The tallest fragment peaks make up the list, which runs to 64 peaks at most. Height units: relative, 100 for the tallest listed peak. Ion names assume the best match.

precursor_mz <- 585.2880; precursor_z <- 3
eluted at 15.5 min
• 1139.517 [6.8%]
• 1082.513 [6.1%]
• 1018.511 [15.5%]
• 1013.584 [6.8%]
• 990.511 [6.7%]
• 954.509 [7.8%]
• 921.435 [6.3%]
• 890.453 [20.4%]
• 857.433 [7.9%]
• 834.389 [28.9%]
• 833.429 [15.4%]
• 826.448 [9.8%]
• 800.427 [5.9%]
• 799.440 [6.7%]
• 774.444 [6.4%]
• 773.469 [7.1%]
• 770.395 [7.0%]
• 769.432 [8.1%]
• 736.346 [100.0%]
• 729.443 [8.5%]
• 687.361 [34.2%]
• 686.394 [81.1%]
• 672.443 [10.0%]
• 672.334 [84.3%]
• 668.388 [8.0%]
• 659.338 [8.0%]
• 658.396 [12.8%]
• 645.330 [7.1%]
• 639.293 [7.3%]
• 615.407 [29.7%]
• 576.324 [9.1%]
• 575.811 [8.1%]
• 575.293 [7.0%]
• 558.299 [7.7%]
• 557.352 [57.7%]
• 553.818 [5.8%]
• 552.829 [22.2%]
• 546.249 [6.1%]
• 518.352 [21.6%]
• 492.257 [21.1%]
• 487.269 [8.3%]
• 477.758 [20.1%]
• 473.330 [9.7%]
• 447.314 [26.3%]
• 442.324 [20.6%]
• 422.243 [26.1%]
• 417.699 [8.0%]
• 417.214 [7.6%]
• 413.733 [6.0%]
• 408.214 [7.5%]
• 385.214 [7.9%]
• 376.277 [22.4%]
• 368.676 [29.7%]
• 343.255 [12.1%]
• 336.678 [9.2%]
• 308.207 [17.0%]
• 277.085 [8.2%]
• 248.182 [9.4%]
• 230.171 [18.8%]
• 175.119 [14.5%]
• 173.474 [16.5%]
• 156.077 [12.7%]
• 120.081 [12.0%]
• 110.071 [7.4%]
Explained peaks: 736.346 -> y6; 686.394 -> b4; 557.352 -> b3; 368.676 -> y6++; 492.257 -> y4; 442.324 -> b2; 890.453 -> b6; 230.171 -> whole tag; 1018.511 -> b7; 833.429 -> b5; 175.119 -> y1; 658.396 -> a4; 343.255 -> b1; 826.448 -> b6-CH4SO; 336.678 -> y6-CH4SO++; 769.432 -> b5-CH4SO; 668.388 -> b4-H2O; 857.433 -> y8-CH4SO; 954.509 -> b7-CH4SO; 639.293 -> y5; 575.293 -> y5-CH4SO; 990.511 -> a7; 921.435 -> y8
Candidate: [TMT6plex]-LVDEM[Oxidation]GQPM[Oxidation]GPYR
Posterior probability: 99%
Chemical formula: C72[13C]4H121N18[15N]O24S2
Mass error: +2.5 ppm
Cleavages seen: 10 of 12
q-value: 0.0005
Taxon: Chlamydomonas reinhardtii
Precursor neutral mass: 1752.842 Da
Stretches of unproven order: G10-Y12

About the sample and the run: The sample is from Chlamydomonas reinhardtii. The sample: material: extracellular vesicles from culture medium. The proteins were cleaved with trypsin. Setup: Orbitrap Fusion, HCD.